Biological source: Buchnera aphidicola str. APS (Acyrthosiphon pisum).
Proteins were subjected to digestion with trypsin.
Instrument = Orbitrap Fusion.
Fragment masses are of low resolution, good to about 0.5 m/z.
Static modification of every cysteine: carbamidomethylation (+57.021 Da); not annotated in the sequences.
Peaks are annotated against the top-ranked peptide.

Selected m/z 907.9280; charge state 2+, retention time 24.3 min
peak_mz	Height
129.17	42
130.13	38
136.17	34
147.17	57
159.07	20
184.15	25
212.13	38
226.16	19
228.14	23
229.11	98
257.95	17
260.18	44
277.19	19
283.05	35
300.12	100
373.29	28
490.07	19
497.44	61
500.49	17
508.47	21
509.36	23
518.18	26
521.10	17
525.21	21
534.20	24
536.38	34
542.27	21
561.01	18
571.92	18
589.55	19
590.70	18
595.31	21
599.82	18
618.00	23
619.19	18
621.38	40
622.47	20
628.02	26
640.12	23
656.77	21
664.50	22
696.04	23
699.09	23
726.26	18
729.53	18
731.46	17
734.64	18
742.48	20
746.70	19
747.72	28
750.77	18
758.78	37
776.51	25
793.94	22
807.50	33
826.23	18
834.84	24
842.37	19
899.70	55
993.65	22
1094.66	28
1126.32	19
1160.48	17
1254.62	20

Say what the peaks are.
- y_1-H2O, 129.17
- imm(Y), 136.17
- y_1, 147.17
- b_2-NH3, 212.13
- b_2, 229.11
- y_2, 260.18
- b_3-NH3, 283.05
- b_3, 300.12
- y_3, 373.29
- y_4, 536.38
- y_10^2, 628.02
- y_5, 664.50
- y_12^2, 758.78
- y_13^2, 793.94
- b_14^2, 834.84
- y_9, 1094.66
- y_10, 1254.62

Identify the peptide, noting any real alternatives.
* NNAFNCNNSDKYLIK [confident, 99%]

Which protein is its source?
Flagellar motor switch protein FliG (fliG, P57176), residues 65 to 79.

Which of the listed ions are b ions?
b2, b3 and b14.